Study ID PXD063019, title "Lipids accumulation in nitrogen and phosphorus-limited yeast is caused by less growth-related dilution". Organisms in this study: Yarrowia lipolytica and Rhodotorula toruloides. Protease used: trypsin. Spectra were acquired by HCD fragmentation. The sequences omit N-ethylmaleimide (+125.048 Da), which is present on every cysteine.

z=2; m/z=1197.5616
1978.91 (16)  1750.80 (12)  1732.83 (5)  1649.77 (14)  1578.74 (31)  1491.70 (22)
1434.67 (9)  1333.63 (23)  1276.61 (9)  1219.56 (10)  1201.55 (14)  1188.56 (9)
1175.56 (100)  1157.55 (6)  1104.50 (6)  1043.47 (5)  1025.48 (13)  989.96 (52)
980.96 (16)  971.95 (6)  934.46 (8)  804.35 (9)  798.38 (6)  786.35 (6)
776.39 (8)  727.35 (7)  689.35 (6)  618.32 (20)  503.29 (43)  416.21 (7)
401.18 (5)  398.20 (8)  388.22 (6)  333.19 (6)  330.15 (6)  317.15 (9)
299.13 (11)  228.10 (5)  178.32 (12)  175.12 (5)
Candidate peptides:
1) VSGTAPMTASGTGTPGSSASAN[Deamidated]GLASR - secure
PTMs: deamidation on N22
Formula: C95H160N30O40S
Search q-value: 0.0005
Order not shown by the fragments: V1-S2, G3-T4, P6-M7, P15-S17, S18-A19, G23-L24, A25-S26
Fragment ions: 175.12 = y1 | 317.15 = internal SGTA | 330.15 = internal PMT | 333.19 = y3 | 388.22 = a5 | 398.20 = b5-H2O | 401.18 = internal TAPM | 416.21 = b5 | 503.29 = y5 | 618.32 = y6 | 689.35 = y7 | 727.35 = b8-H2O | 776.39 = y8 | 798.38 = b9-H2O | 934.46 = y10 | 980.96 = y22-H2O²⁺ | 989.96 = y22²⁺ | 1025.48 = y23²⁺ | 1043.47 = b12-H2O | 1104.50 = y25²⁺ | 1157.55 = y13-H2O | 1175.56 = y13 | 1188.56 = prec-H2O²⁺ | 1201.55 = b14-H2O | 1219.56 = b14 | 1276.61 = y14 | 1333.63 = y15 | 1434.67 = y16 | 1491.70 = y17 | 1578.74 = y18 | 1649.77 = y19 | 1750.80 = y20 | 1978.91 = y22